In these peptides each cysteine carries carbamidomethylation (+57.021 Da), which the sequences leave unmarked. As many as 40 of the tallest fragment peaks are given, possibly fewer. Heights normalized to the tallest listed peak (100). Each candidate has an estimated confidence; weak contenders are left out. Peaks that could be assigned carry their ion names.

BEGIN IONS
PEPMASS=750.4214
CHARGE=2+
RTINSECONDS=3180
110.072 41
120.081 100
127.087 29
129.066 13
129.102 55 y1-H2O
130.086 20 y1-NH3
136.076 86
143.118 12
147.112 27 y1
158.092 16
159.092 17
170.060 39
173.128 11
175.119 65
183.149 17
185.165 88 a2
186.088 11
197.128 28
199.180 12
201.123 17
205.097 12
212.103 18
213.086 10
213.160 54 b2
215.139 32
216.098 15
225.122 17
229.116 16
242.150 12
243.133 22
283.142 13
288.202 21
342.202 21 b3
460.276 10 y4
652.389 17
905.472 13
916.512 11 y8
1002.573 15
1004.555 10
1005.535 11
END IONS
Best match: IVELESQLQEALK - high
Theoretical neutral mass: 1498.8243 Da
Matched intensity: 27%
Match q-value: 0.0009
Order not shown by the fragments: I1-V2, L4-E5, S6-Q9, E10-L12

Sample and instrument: Proteolysis: trypsin. For these spectra the fragmentation method was HCD.